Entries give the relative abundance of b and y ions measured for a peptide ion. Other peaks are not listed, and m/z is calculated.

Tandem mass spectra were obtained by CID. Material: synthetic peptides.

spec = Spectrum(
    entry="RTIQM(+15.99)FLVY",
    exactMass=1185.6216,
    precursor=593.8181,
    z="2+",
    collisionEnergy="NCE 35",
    ions=[(182.081, 3, "y_1+"), (250.153, 1, "b_4++"), (258.156, 1, "b_2+"), (281.150, 7, "y_2+"), (323.671, 1, "b_5++"), (371.240, 1, "b_3+"), (394.234, 1, "y_3+"), (397.205, 2, "b_6++"), (453.747, 22, "b_7++"), (499.299, 1, "b_4+"), (503.281, 100, "b_8++"), (541.302, 1, "y_4+"), (646.334, 1, "b_5+"), (688.337, 1, "y_5+"), (793.403, 3, "b_6+"), (816.396, 1, "y_6+"), (906.487, 21, "b_7+"), (929.480, 1, "y_7+"), (1005.555, 11, "b_8+"), (1030.528, 1, "y_8+")]
)

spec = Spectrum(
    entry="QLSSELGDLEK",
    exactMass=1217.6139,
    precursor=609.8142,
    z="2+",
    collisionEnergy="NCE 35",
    ions=[(242.150, 9, "b_2+"), (276.155, 8, "y_2+"), (281.148, 1, "y_5++"), (329.182, 6, "b_3+"), (389.239, 14, "y_3+"), (402.211, 3, "y_7++"), (416.214, 6, "b_4+"), (489.243, 14, "y_9++"), (504.266, 29, "y_4+"), (545.257, 14, "b_5+"), (545.785, 14, "y_10++"), (561.288, 100, "y_5+"), (658.341, 4, "b_6+"), (674.372, 65, "y_6+"), (715.362, 7, "b_7+"), (803.415, 43, "y_7+"), (830.389, 5, "b_8+"), (890.447, 20, "y_8+"), (943.473, 3, "b_9+"), (977.479, 37, "y_9+"), (1072.516, 27, "b_10+"), (1090.563, 6, "y_10+")]
)

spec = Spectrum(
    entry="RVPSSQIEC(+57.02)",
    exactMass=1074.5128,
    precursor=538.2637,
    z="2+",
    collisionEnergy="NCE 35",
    ions=[(179.048, 33, "y_1+"), (256.177, 31, "b_2+"), (308.091, 27, "y_2+"), (328.180, 1, "b_6++"), (353.230, 1, "b_3+"), (384.722, 3, "b_7++"), (421.175, 19, "y_3+"), (440.262, 6, "b_4+"), (449.243, 23, "b_8++"), (527.294, 4, "b_5+"), (549.234, 1, "y_4+"), (636.266, 4, "y_5+"), (655.352, 26, "b_6+"), (723.298, 1, "y_6+"), (768.436, 87, "b_7+"), (820.351, 50, "y_7+"), (897.479, 100, "b_8+"), (919.419, 1, "y_8+")]
)